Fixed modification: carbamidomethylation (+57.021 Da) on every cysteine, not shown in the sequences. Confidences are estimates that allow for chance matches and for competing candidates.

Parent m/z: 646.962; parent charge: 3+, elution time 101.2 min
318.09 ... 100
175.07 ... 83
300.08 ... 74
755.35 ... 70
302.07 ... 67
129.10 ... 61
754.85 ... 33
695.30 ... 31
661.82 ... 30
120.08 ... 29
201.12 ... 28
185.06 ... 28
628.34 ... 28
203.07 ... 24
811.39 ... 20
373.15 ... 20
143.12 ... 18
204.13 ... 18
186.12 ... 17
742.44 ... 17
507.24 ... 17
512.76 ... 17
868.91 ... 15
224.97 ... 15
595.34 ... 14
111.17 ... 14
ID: DSDIWDALKEAGMSTDGK
Probability correct: 90%
Share of listed intensity explained: 64%
Protein: DNA-directed RNA polymerase subunit beta (rpoB, A0A3Q8CXX9)
Residues whose order the peaks leave open: D1-S2, D6-A11, G12-M13, S14-D16, G17-K18
Fragment matches: 204.13 -> y_2 +GK | 507.24 -> y_5 +STD | 695.30 -> y_7 +GM | 661.82 -> y_13^2 | 754.85 -> y_14^2 +W | 811.39 -> y_15^2 +I | 868.91 -> y_16^2 +D | 203.07 -> b_2 +DS | 318.09 -> b_3 +D | 129.10 -> y_1-H2O | 186.12 -> y_2-H2O | 185.06 -> b_2-H2O | 300.08 -> b_3-H2O | 175.07 -> a_2 | 373.15 -> WDA internal

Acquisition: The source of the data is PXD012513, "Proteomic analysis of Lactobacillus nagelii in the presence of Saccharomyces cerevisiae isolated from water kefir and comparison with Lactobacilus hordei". Protein cleavage by trypsin. Mass spectrometer Q Exactive HF, fragmentation HCD.